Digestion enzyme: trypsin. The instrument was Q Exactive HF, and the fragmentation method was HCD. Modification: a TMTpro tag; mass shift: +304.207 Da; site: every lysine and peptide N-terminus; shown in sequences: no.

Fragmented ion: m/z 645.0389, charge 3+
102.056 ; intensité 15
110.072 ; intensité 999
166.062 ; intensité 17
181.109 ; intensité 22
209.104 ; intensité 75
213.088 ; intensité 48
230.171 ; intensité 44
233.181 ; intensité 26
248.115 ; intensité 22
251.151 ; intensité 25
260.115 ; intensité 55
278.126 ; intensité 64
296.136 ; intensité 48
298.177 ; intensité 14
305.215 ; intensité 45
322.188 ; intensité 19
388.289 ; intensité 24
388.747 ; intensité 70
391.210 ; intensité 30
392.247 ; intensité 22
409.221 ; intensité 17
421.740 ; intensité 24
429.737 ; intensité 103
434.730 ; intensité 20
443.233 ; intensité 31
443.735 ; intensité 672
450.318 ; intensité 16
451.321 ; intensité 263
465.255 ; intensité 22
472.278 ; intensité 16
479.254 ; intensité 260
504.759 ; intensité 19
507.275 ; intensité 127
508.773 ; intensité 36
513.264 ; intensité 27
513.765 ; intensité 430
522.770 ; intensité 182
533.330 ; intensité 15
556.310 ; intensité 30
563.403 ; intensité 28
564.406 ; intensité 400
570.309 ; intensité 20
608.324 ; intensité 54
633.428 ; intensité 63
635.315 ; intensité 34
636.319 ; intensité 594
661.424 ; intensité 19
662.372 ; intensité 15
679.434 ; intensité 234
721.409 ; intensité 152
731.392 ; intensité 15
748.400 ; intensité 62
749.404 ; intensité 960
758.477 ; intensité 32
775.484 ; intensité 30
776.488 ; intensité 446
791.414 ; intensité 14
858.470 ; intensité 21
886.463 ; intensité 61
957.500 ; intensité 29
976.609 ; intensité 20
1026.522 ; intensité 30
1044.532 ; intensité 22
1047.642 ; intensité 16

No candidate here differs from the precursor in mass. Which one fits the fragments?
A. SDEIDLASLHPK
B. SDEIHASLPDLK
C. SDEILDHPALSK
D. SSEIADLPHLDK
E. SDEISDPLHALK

Candidate B, SDEIHASLPDLK.

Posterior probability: 99%
Fragment annotation:
102.056 → immonium E
110.072 → immonium H
181.109 → int HA-CO
209.104 → int HA
213.088 → int PD
251.151 → int IH
278.126 → int HAS-H2O
296.136 → int HAS
298.177 → int SLP
305.215 → tag ion
322.188 → int IHA
388.747 → y4++
392.247 → b1
409.221 → int IHAS
434.730 → b5-H2O++
443.735 → b5++
451.321 → y1
479.254 → b6++
507.275 → b2
513.765 → b7-H2O++
522.770 → b7++
564.406 → y2
570.309 → b8-H2O++
608.324 → a3
636.319 → b3
661.424 → y3-H2O
679.434 → y3
721.409 → a4
731.392 → b4-H2O
749.404 → b4
758.477 → y4-H2O
776.488 → y4
858.470 → a5
886.463 → b5
957.500 → b6
976.609 → y6
1026.522 → b7-H2O
1044.532 → b7
1047.642 → y7